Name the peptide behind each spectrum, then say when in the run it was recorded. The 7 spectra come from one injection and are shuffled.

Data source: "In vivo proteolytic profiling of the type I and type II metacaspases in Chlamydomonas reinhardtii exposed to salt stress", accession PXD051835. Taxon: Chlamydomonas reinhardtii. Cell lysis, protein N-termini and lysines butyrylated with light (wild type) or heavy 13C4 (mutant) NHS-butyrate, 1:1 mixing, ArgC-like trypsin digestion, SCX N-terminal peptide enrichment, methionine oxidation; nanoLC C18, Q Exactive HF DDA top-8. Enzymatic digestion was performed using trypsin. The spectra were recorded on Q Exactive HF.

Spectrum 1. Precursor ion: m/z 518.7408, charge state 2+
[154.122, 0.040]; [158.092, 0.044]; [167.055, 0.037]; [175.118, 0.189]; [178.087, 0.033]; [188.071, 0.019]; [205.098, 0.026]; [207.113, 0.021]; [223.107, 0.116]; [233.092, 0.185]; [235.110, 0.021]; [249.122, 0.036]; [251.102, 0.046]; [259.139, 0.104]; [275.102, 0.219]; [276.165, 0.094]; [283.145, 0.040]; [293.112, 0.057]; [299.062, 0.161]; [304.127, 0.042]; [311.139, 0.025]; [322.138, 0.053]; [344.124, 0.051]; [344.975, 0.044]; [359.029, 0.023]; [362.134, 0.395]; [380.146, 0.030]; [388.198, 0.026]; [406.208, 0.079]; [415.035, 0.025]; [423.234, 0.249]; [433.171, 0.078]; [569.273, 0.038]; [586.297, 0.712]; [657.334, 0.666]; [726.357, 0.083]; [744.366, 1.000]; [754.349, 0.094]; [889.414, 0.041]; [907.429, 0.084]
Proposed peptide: [Acetyl]-SYSAYFTR
Reliability: almost certain
Other possibilities: none close
Peaks accounted for:
744.366,y6
586.297,y4
657.334,y5
362.134,b3-H2O
423.234,y3
275.102,b2-H2O
175.118,y1
233.092,internal-YS-H2O
223.107,internal-YS-CO
259.139,y2-NH3
276.165,y2
907.429,y7
726.357,y6-H2O
406.208,y3-NH3
433.171,b4-H2O
293.112,b2
322.138,internal-YSA
251.102,internal-YS
158.092,y1-NH3
304.127,internal-YSA-H2O
889.414,y7-H2O
283.145,internal-YF-CO
569.273,y4-NH3
249.122,internal-FT
380.146,b3
311.139,internal-YF
RT (min): 108.3

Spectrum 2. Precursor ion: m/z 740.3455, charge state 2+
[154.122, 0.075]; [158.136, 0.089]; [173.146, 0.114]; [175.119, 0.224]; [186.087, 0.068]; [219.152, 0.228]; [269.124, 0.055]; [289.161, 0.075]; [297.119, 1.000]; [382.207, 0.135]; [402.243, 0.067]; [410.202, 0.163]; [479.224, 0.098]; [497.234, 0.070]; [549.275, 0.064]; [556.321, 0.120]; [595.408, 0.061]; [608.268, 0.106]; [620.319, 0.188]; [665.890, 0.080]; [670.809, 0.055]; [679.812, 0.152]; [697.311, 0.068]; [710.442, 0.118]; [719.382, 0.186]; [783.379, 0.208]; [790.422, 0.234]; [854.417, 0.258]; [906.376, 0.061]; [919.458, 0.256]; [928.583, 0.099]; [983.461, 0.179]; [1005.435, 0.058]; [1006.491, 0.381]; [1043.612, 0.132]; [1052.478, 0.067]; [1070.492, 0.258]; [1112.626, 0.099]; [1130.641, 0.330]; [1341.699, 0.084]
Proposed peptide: [Gln->pyro-Glu]-QGQLSEAYAM[Oxidation]LNR
Reliability: almost certain
Other possibilities: none close
Peaks accounted for:
297.119,b3
1006.491,y9-CH4SO
854.417,y7
1070.492,y9
919.458,y8-CH4SO
790.422,y7-CH4SO
175.119,y1
783.379,y6
620.319,y5
719.382,y6-CH4SO
983.461,y8
410.202,b4
382.207,a4
556.321,y5-CH4SO
608.268,b6-H2O
479.224,b5-H2O
289.161,y2
497.234,b5
186.087,internal-GQ
697.311,b7
402.243,y3
1052.478,y9-H2O
549.275,y4
269.124,a3
RT (min): 117.4

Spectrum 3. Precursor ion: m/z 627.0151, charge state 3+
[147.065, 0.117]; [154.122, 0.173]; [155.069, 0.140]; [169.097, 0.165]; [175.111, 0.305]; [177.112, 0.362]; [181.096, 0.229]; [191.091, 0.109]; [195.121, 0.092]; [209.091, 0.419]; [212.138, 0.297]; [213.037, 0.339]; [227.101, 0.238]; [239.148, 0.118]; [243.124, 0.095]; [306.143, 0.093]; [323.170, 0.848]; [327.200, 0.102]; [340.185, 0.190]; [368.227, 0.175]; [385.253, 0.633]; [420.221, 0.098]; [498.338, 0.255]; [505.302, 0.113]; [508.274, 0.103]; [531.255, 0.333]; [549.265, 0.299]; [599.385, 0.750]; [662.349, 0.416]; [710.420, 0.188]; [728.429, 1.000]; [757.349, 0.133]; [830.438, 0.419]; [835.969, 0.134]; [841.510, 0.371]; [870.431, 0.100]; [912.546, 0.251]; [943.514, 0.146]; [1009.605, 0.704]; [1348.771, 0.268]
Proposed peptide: [Gln->pyro-Glu]-QPPPQPELPAIETLPLR
Reliability: almost certain
Other possibilities: none close
Peaks accounted for:
728.429,y6
323.170,internal-PPQ
599.385,y5
1009.605,y9
385.253,y3
209.091,b2
662.349,internal-PPQPEL
841.510,y7
531.255,b5
549.265,internal-PPQPE
1348.771,y12
498.338,y4
912.546,y8
227.101,internal-PE
181.096,a2
340.185,internal-PEL
710.420,y6-H2O
368.227,y3-NH3
169.097,internal-PA
835.969,y15^2
757.349,b7
505.302,y9^2
508.274,internal-PELPA
870.431,b8
420.221,internal-PPPQ
306.143,b3
RT (min): 170.4

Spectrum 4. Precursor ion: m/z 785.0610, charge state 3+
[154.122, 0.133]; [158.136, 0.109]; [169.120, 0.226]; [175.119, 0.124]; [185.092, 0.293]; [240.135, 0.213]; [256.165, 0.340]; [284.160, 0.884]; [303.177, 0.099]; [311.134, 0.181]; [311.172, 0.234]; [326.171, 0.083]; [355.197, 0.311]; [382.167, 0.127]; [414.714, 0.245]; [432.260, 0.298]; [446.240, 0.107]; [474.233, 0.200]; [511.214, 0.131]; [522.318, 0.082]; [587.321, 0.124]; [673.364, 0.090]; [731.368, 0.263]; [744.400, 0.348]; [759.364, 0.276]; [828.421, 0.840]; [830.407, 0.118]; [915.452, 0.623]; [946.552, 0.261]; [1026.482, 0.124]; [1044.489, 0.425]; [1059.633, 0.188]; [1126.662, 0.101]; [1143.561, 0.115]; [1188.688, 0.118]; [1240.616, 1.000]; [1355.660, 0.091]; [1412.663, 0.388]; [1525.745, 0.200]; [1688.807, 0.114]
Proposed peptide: [Acetyl]-AAVAPAAAYLGDPVESPPSDGISR
Reliability: almost certain
Other possibilities: none close
Peaks accounted for:
1240.616,y12
284.160,b3
828.421,b9
915.452,y9
1044.489,y10
1412.663,y14
256.165,a3
355.197,b4
432.260,y4
185.092,b2
731.368,y7
414.714,y8^2
311.172,internal-APAA
240.135,internal-APA
474.233,internal-PAAAY
1525.745,b16
587.321,internal-PAAAYL
1026.482,y10-H2O
175.119,y1
1143.561,y11
1688.807,y16
326.171,internal-PVE
RT (min): 151.5

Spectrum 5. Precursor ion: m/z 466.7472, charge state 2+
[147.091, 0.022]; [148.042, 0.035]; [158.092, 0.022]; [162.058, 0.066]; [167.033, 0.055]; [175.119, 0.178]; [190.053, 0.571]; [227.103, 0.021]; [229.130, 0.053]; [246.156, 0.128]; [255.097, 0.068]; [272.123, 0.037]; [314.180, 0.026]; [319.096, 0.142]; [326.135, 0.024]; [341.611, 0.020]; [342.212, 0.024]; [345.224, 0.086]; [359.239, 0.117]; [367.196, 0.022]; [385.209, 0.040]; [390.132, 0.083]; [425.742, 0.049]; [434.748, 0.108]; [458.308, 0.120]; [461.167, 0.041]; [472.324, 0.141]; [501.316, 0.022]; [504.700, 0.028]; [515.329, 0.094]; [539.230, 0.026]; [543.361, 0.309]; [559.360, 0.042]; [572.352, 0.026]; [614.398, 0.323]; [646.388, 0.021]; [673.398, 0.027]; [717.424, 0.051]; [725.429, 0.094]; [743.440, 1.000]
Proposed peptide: [Acetyl]-M[Oxidation]EAALIAR
Reliability: almost certain
Other possibilities: none close
Peaks accounted for:
743.440,y7
190.053,b1
614.398,y6
543.361,y5
175.119,y1
319.096,b2
472.324,y4
246.156,y2
359.239,y3
434.748,p-CH4SO^2
725.429,y7-H2O
390.132,b3
255.097,b2-CH4SO
162.058,a1
229.130,y2-NH3
461.167,b4
385.209,internal-EAAL
272.123,internal-EAA
342.212,y3-NH3
326.135,b3-CH4SO
158.092,y1-NH3
RT (min): 86.1

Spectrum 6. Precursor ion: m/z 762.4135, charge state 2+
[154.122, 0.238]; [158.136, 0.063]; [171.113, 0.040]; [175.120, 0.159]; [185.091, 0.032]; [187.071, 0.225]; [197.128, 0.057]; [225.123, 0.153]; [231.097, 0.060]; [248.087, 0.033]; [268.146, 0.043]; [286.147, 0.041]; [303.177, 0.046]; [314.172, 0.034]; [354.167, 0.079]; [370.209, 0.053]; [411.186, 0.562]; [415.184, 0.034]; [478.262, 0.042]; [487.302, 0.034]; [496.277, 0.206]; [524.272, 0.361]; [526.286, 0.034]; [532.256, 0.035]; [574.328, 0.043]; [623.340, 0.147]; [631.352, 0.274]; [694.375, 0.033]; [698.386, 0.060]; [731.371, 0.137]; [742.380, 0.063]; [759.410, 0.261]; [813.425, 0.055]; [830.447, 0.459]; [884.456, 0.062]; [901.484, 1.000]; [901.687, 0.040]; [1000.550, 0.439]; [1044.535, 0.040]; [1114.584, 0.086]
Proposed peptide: [Gln->pyro-Glu]-QLEGLVAAQGSALQR
Reliability: almost certain
Other possibilities: none close
Peaks accounted for:
901.484,y9
411.186,b4
830.447,y8
1000.550,y10
524.272,b5
631.352,y6
759.410,y7
187.071,internal-EG
496.277,a5
175.120,y1
225.123,b2
623.340,b6
354.167,b3
742.380,y7-NH3
884.456,y9-NH3
698.386,y14-NH3^2
197.128,a2
813.425,y8-NH3
370.209,internal-VAAQ
303.177,y2
574.328,y5
286.147,y2-NH3
171.113,internal-GL
487.302,y4
694.375,b7
RT (min): 142.3

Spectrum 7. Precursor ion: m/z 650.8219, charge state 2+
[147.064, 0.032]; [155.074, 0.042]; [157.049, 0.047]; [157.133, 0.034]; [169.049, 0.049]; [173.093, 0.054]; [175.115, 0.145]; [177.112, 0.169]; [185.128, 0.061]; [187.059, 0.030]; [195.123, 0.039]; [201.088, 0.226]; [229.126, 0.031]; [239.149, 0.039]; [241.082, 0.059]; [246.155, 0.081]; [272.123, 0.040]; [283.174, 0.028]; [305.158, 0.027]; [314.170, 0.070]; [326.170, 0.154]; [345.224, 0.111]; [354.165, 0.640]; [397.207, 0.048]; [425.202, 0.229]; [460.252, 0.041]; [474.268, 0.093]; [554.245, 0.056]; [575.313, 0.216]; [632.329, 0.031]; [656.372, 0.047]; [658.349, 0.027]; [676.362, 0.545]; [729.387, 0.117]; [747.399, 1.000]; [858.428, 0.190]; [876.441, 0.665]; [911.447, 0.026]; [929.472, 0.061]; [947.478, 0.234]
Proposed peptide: [Gln->pyro-Glu]-QELAEATTEVAR
Reliability: almost certain
Other possibilities: none close
Peaks accounted for:
747.399,y7
876.441,y8
354.165,b3
676.362,y6
947.478,y9
425.202,b4
201.088,internal-AE
575.313,y5
858.428,y8-H2O
326.170,a3
729.387,y7-H2O
345.224,y3
474.268,y4
246.155,y2
314.170,internal-ELA
929.472,y9-H2O
185.128,internal-LA
241.082,b2
554.245,b5
173.093,internal-AT
397.207,a4
272.123,internal-AEA
157.133,internal-LA-CO
229.126,y2-NH3
658.349,y6-H2O
RT (min): 94.1